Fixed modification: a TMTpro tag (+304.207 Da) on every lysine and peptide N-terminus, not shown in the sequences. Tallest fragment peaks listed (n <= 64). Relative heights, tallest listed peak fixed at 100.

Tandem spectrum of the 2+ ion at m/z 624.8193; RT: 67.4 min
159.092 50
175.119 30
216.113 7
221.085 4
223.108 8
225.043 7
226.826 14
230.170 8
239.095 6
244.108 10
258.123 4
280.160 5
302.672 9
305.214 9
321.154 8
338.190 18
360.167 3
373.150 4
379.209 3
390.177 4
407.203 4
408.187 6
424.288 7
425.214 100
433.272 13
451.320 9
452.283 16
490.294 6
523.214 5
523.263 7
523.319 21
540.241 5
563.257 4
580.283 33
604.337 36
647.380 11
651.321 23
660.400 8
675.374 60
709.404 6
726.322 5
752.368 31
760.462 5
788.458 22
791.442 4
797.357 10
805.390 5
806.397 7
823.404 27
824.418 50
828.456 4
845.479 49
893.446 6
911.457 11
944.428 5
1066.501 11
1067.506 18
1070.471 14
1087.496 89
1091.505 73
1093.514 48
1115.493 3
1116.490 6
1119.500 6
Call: FAWDSYR
Match confidence: 99%
Monoisotopic mass: 1247.6260 Da | Precursor mass error: -1.5 ppm | Explained intensity: 32% | Bond coverage: 6 of 6 | From protein: Pyruvate, phosphate dikinase (ppdK, Q6MNT6) | Organism: Bdellovibrio bacteriovorus | Observed mass: 1247.624 Da | Order not shown by the fragments: none
Fragment matches: imm. W 159.092 | y(1) 175.119 | intact tag 305.214 | y(2)-17 321.154 | internal AWD 373.150 | y(6)-18^2+ 390.177 | y(3)-18 407.203 | y(3)-17 408.187 | a(1) 424.288 | y(3) 425.214 | b(1) 452.283 | y(4)-17 523.214 | b(2) 523.319 | y(4) 540.241 | b(3) 709.404 | y(5) 726.322 | y(6) 797.357 | b(4) 824.418 | b(5)-18 893.446 | b(5) 911.457

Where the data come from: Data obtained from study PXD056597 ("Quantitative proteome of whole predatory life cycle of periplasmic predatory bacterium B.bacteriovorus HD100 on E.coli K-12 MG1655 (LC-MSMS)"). The specimen is from Bdellovibrio bacteriovorus HD100. Conditions of this sample: strain: HD100 and K-12 MG1655; material: cell pellet; genotype: wild type; medium: Ca/HEPES buffer. Protein cleavage by trypsin. Measurements were performed with Orbitrap Fusion Lumos as the instrument.